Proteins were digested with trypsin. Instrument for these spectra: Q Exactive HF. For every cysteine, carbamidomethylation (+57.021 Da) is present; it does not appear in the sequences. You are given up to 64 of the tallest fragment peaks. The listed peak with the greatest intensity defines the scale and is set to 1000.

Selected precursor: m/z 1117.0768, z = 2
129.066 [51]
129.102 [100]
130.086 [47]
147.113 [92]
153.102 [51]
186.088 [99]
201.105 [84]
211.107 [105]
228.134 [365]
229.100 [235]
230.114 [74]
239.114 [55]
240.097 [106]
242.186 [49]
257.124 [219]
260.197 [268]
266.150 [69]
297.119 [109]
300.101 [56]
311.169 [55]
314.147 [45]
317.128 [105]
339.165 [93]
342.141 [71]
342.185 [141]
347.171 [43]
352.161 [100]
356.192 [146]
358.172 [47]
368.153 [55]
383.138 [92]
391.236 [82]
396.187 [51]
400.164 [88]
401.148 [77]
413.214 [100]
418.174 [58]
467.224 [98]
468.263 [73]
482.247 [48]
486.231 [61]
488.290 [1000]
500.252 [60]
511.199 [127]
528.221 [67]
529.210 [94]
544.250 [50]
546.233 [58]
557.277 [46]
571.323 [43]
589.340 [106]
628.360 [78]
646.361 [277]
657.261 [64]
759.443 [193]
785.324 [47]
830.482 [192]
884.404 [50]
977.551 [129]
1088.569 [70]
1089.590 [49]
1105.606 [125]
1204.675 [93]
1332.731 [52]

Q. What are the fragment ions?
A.
- 129.10: y1-H2O
- 130.09: y1-NH3
- 147.11: y1
- 186.09: internal QG
- 201.11: internal PM-CO
- 211.11: b2-NH3
- 228.13: b2
- 229.10: internal PM
- 230.11: internal TQ
- 242.19: y2-H2O
- 257.12: internal QQ
- 260.20: y2
- 314.15: internal QQG
- 317.13: internal QGM
- 339.17: b3-NH3
- 342.19: internal PML
- 347.17: internal QFA
- 356.19: b3
- 358.17: internal TQQ
- 391.24: y3
- 396.19: b4-NH3
- 413.21: b4
- 418.17: internal QGMT
- 486.23: internal TQQQ
- 488.29: y4
- 544.25: b5
- 571.32: y5-H2O
- 589.34: y5
- 646.36: y6
- 759.44: y7
- 830.48: y8
- 977.55: y9
- 1105.61: y10
- 1204.68: y11
- 1332.73: y12

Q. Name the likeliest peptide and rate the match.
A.
  VQQGMTQQQVQFALGTPMLK (prob. 0.99)

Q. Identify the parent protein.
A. Outer membrane protein assembly factor BamE (smpA, B4F062, Proteus mirabilis), residues 46 to 65.

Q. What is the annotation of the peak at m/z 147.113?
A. The annotation at m/z 147.113 is y1, which stands for the last residue (K), charge 1+.